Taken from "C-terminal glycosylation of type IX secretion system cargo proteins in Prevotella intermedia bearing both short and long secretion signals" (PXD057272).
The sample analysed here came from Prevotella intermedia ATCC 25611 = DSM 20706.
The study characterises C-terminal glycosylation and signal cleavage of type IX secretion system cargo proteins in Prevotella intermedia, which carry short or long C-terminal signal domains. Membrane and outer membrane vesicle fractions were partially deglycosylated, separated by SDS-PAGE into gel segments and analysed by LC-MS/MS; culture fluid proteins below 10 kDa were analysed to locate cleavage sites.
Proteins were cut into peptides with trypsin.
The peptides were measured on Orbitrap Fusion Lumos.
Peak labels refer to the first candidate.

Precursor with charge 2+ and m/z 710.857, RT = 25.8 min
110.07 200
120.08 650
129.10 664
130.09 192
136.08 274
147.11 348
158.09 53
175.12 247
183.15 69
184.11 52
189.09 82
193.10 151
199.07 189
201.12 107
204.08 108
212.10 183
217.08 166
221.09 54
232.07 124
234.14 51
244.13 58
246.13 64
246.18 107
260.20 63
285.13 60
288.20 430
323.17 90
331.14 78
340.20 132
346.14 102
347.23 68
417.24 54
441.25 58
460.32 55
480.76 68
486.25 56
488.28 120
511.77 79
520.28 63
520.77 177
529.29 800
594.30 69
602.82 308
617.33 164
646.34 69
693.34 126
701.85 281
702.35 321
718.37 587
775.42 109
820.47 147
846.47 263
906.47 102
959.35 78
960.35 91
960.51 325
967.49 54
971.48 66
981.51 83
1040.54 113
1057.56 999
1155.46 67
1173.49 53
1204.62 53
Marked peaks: 175.12 (y1 +R), 288.20 (y2 +L), 417.24 (y3 +E), 488.28 (y4 +A), 617.33 (y5 +E), 718.37 (y6 +T), 846.47 (y7 +K), 960.51 (y8 +N), 480.76 (y8 2+), 1057.56 (y9 +P), 529.29 (y9 2+), 602.82 (y10 2+ +F), 646.34 (y11 2+ +S), 217.08 (b2 +ES), 158.09 (y1-NH3), 1040.54 (y9-NH3), 520.28 (y9-H2O 2+), 520.77 (y9-NH3 2+), 594.30 (y10-NH3 2+), 199.07 (b2-H2O), 346.14 (b3-H2O), 189.09 (a2), 701.85 (parent-H2O 2+), 184.11 (internal-PN-CO), 212.10 (internal-PN), 340.20 (internal-PNK), 441.25 (internal-PNKT), 120.08 (imm(F)), 702.35 (parent-H2O 2+ isotope)
Potential peptides:
- ESFPNKTEAELR 0.99
Modified residues: none
Formula: C61H97N17O22
Residues the ladder does not order: none